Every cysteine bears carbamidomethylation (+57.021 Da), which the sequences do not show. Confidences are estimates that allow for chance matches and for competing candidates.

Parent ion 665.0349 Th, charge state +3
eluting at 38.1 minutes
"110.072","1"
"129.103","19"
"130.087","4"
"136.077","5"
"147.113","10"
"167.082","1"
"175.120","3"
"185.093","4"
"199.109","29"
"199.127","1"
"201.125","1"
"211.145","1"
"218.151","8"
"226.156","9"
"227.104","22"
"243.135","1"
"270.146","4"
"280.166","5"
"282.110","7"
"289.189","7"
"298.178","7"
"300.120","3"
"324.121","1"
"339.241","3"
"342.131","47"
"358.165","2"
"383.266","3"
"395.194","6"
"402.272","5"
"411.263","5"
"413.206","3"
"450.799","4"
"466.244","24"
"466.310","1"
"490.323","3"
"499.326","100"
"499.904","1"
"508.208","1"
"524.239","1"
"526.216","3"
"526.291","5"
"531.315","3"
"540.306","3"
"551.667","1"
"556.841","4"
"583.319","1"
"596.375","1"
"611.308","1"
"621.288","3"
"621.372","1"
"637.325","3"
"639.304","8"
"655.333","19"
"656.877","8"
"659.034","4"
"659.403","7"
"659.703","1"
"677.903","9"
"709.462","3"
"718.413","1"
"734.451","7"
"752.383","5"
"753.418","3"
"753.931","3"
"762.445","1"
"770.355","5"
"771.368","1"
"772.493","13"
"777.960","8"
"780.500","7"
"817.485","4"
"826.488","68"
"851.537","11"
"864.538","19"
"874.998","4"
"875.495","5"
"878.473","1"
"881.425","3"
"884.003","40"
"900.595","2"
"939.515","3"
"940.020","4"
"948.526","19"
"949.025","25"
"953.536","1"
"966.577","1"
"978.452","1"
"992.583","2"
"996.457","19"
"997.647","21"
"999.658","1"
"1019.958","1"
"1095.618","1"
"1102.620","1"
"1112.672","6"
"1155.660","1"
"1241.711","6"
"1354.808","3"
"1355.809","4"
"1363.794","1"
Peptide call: PEDPSLLEDPKIKEIAAK - 99%
Calculated monoisotopic mass: 1992.0779 Da
Share of listed intensity explained: 82%
Bonds covered: 16 of 17
Precursor neutral mass: 1992.083 Da
Order taken from the database: I12-K13
Interpreted peaks:
499.326  y9(2+)
826.488  y15(2+)
342.131  b3
884.003  y16(2+)
199.109  a2
949.025  y17(2+)+i
227.104  b2
997.647  y9
655.333  int PSLLED
948.526  y17(2+)
129.103  y1-H2O
996.457  b9
772.493  y7
147.113  y1
677.903  y12(2+)
226.156  int PK
639.304  b6
777.960  y14(2+)
218.151  y2
298.178  int PSL
289.189  y3
734.451  y13(2+)
282.110  int DPS-H2O
1241.711  y11
1112.672  y10
752.383  b7
280.166  int PSL-H2O
402.272  y4
875.495  y16-NH3(2+)
411.263  int PSLL
130.087  y1-NH3
556.841  y10(2+)
940.020  y17-NH3(2+)
817.485  y15-H2O(2+)
450.799  y8(2+)
659.034  p-H2O(3+)
185.093  int PS
874.998  y16-H2O(2+)
1355.809  y12+i
531.315  y5
526.216  b5
709.462  int PKIKEI
413.206  int DPSL
540.306  int PSLLE
1354.808  y12
490.323  y9-H2O(2+)
939.515  y17-H2O(2+)
621.288  b6-H2O
339.241  int PKI
300.120  int DPS
881.425  b8
900.595  y8
358.165  int LED
611.308  b11(2+)
243.135  int LE
167.082  int PS-H2O
508.208  b5-H2O
596.375  int PKIKE
324.121  b3-H2O
978.452  b9-H2O
201.125  y2-NH3

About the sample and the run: The sample under study is from Homo sapiens. The protease here was trypsin. Fragmentation was done with HCD.